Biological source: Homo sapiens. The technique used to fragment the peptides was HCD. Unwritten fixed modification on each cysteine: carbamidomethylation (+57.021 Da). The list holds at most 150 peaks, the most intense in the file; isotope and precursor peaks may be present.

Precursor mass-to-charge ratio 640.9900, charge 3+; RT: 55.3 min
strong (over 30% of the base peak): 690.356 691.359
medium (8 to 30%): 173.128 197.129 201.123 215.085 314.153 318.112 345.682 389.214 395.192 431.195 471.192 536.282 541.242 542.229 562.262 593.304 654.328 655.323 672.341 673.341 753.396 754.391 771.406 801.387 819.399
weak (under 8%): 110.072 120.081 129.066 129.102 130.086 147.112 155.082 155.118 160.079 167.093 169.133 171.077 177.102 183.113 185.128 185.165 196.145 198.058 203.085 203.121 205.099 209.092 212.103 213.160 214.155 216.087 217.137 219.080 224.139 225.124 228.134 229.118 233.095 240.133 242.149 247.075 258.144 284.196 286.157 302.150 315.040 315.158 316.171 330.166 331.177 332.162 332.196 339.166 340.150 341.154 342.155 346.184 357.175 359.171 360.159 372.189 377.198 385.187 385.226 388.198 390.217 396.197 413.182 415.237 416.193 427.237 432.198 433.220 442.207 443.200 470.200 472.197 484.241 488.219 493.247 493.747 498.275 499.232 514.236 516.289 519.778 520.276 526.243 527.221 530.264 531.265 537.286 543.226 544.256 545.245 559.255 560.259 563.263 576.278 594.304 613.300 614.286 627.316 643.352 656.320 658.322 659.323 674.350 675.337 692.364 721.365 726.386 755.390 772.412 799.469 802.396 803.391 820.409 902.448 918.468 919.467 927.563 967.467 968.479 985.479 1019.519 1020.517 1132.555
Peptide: QIDMALVMTVEPGFGGQK
Estimated confidence: confident
Formula: C84H137N21O26S2 | Precursor error: -0.2 ppm | Intensity explained: 74% | Backbone bonds with an ion: 15 of 17 | Taxon: Homo sapiens | Observed mass: 1919.948 Da | Order not shown by the fragments: Q1-I2, G16-Q17
Interpreted peaks: 120.081 imm. F, 129.102 y1-H2O+, 130.086 y1-NH3+, 147.112 y1+, 155.082 PG internal, 173.128 TV-CO internal, 177.102 GF-CO internal, 183.113 TV-H2O internal, 185.128 AL internal, 185.165 LV-CO internal, 201.123 TV internal, 203.085 MA internal, 205.099 GF internal, 213.160 LV internal, 214.155 a2+, 215.085 MT-H2O internal, 216.087 MT-H2O internal isotope, 219.080 DM-CO internal, 224.139 b2-H2O+, 225.124 b2-NH3+, 229.118 ID internal, 233.095 MT internal, 242.149 b2+, 247.075 DM internal, 258.144 y2-NH3+, 284.196 ALV internal, 302.150 PGF internal, 314.153 VMT-H2O internal, 315.158 VMT-H2O internal isotope, 316.171 MAL internal, 318.112 DMA internal, 330.166 TVE internal, 332.162 VMT internal, 332.196 y3+, 339.166 b3-H2O+, 340.150 b3-NH3+, 341.154 b3-NH3+ isotope, 345.682 y7++, 346.184 y7++ isotope, 357.175 b3+, 359.171 PGFG internal, 360.159 IDM internal, 372.189 y4-NH3+, 389.214 y4+, 390.217 y4+ isotope, 415.237 MALV internal, 416.193 PGFGG internal, 431.195 IDMA internal, 432.198 IDMA internal isotope, 471.192 b4-NH3+, 472.197 b4-NH3+ isotope, 488.219 b4+, 536.282 y5+, 537.286 y5+ isotope, 541.242 b5-H2O+, 542.229 b5-NH3+, 559.255 b5+, 560.259 b5+ isotope, 576.278 y6-NH3+, 593.304 y6+, 594.304 y6+ isotope, 654.328 b6-H2O+, 672.341 b6+, 673.341 b6+ isotope, 674.350 b6+ 2nd isotope, 690.356 y7+, 691.359 y7+ isotope, 692.364 y7+ 2nd isotope, 753.396 b7-H2O+, 771.406 b7+, 772.412 b7+ isotope, 801.387 y8-H2O+, 802.396 y8-H2O+ isotope, 819.399 y8+, 820.409 y8+ isotope, 902.448 b8+, 918.468 y9+, 919.467 y9+ isotope, 985.479 b9-H2O+, 1019.519 y10+, 1020.517 y10+ isotope, 1132.555 y11-H2O+